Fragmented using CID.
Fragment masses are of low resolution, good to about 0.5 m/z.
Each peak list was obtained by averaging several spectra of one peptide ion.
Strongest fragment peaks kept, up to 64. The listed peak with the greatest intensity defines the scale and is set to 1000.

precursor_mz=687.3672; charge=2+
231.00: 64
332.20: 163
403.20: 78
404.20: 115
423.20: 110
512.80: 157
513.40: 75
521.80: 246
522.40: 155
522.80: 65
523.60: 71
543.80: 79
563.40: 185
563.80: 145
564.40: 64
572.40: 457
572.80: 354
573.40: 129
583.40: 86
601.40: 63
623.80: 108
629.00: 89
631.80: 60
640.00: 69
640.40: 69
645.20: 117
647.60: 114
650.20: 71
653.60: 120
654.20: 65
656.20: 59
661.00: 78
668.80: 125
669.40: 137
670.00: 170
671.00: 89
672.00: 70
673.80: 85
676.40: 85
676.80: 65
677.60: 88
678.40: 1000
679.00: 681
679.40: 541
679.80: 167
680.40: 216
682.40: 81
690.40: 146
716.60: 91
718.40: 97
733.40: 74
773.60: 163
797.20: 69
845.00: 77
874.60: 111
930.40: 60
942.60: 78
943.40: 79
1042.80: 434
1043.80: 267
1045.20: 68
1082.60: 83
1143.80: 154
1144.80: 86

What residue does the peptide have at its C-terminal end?
R (arginine).

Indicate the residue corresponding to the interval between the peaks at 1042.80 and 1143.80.
The difference is 101.00, which corresponds to threonine (T), residue mass 101.05.

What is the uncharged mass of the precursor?
1372.720 Da, which is the difference m/z − 1.00728 multiplied by 2.

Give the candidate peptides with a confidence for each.
TETPATGSLLEVR [high, 99%]

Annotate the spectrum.
332.20 b3, 403.20 y3, 572.40 y11++, 583.40 b6-H2O, 601.40 b6, 640.40 b7-H2O, 678.40 precursor-H2O++, 716.60 y6, 773.60 y7, 874.60 y8, 1042.80 y10, 1043.80 y10 iso1, 1082.60 b11-H2O, 1143.80 y11, 1144.80 y11 iso1

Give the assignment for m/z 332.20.
The peak at m/z 332.20 is b3: the first 3 residues (TET), charge 1+.

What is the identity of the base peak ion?
m/z 678.40 = precursor-H2O++; the whole peptide after loss of water.

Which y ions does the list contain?
y3, y6, y7, y8, y10 and y11.

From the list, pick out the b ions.
b3 and b6.